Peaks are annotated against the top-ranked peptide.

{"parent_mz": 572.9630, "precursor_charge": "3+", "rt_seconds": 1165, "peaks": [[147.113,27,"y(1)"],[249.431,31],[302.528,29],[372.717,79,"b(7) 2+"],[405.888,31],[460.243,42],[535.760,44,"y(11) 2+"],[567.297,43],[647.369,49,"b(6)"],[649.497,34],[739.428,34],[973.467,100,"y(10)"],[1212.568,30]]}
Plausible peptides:
#1 KRHPAGPPGEAQEGSAK	tentative, 60%
Neutral mass: 1715.867 Da

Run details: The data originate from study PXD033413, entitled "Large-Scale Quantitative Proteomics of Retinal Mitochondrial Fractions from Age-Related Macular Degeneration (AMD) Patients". The sample was taken from Homo sapiens. Recorded for this sample: material: retinal pigment epithelium, organelle-enriched fraction; clinical group: early AMD (Minnesota Grading System stage 2). Digestion: trypsin. The experiment used Orbitrap Fusion Lumos as its mass spectrometer.